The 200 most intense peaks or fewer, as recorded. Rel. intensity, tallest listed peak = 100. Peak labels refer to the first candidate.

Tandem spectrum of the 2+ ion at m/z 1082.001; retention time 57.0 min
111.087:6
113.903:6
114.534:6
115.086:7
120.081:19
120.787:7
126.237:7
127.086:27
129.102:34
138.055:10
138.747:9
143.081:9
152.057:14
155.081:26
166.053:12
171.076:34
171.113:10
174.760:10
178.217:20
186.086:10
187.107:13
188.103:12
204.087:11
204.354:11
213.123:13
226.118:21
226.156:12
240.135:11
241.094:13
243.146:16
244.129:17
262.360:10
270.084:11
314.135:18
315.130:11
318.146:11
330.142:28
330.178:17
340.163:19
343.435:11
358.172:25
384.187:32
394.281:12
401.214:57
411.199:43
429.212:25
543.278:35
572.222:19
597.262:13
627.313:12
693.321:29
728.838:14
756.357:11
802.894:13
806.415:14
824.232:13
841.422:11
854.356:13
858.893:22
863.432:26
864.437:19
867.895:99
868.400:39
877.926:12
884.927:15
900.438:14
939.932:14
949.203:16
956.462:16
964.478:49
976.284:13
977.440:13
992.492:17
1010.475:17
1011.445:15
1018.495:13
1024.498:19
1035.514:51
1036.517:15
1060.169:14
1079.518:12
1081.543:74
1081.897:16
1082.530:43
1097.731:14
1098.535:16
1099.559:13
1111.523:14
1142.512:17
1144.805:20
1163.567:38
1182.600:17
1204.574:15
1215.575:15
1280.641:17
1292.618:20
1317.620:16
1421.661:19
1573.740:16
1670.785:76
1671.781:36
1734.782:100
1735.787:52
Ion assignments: 166.053 y1 | 693.321 y5 | 806.415 y6 | 863.432 y7 | 964.478 y8 | 1035.514 y9 | 1163.567 y10 | 1292.618 y11 | 1421.661 y12 | 1734.782 y15 | 867.895 y15++ | 330.142 b5 | 429.212 b6 | 627.313 b8 | 1018.495 y9-NH3 | 1573.740 y14-CH4SO | 1670.785 y15-CH4SO | 858.893 y15-H2O++ | 411.199 b6-H2O | 188.103 a3 | 401.214 a6 | 314.135 int(PTD) | 358.172 int(QATG) | 572.222 int(PTDEE) | 864.437 y7 iso1 | 868.400 y15++ iso1 | 1036.517 y9 iso1 | 1671.781 y15-CH4SO iso1 | 1735.787 y15 iso1
Rank 1: ASGGGVPTDEEQATGLEREIM(ox)
Reliability: almost certain, 99%
Other contenders: none close
Molecular formula: C87H143N25O37S | Theoretical neutral mass: 2161.9797 Da | Cleavages seen: 12 of 20 | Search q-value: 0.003 | Protein: Cytochrome c oxidase subunit 5B, mitochondrial (COX5B, P10606) | Position in protein: 32-52 | Stretches of unproven order: A1-G5, P7-T8, E17-I20

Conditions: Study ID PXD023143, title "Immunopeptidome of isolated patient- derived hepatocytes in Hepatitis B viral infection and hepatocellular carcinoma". This one is from Homo sapiens. The sample: extract: HLA-I bound peptides (immunoprecipitation). Digestion protocol: none (no protease). Spectra were acquired by HCD fragmentation; the instrument was Orbitrap Fusion Lumos.